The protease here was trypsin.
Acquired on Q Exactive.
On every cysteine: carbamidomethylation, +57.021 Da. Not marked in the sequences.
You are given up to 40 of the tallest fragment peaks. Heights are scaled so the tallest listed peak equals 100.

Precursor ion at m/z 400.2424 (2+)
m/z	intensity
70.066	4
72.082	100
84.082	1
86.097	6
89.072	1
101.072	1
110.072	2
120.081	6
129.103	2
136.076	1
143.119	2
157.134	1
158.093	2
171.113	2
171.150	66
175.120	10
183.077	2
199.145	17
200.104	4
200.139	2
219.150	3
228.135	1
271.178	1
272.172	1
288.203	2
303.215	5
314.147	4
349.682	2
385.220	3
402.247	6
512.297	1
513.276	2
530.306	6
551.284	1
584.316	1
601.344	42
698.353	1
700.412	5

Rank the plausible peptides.
VVAQNIR (prob. 99%)

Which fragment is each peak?
72.082 immonium V, 86.097 immonium L/I, 101.072 immonium Q, 143.119 internal VA-CO, 158.093 y1-NH3, 171.113 internal VA, 171.150 a2, 175.120 y1, 199.145 b2, 200.104 internal AQ, 200.139 internal NI-CO, 228.135 internal NI, 271.178 y2-NH3, 288.203 y2, 314.147 internal AQN, 385.220 y3-NH3, 402.247 y3, 512.297 y4-H2O, 513.276 y4-NH3, 530.306 y4, 584.316 y5-NH3, 601.344 y5, 700.412 y6